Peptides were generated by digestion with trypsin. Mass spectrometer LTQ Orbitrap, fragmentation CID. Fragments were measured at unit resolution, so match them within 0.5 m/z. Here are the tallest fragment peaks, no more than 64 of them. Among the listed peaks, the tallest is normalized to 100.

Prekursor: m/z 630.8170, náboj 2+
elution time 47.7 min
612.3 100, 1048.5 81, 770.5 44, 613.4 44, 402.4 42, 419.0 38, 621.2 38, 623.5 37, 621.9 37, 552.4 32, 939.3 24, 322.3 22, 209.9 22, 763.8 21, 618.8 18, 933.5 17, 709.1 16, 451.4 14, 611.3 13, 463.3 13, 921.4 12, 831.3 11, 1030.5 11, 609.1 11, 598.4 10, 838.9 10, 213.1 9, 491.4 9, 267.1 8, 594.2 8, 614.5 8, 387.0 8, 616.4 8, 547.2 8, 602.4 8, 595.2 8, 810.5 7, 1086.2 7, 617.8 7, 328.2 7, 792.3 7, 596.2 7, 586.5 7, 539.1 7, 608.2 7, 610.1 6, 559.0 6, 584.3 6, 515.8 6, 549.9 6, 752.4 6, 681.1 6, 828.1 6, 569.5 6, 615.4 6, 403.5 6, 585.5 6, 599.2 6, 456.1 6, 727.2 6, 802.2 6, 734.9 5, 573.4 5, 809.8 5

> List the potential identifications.
LVDYFATEFR - 99%

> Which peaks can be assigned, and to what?
213.1 b(2), 322.3 y(2), 328.2 b(3), 451.4 y(3), 463.3 a(4), 491.4 b(4), 552.4 y(4), 621.9 parent-H2O++, 623.5 y(5), 752.4 y(6)-H2O, 770.5 y(6), 810.5 b(7), 921.4 b(8)-H2O, 933.5 y(7), 1030.5 y(8)-H2O, 1048.5 y(8)

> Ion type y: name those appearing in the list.
y2, y3, y4, y5, y6, y7 and y8.

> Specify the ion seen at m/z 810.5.
The peak at m/z 810.5 comes from b(7), that is, the first 7 residues (LVDYFAT), charge 1+.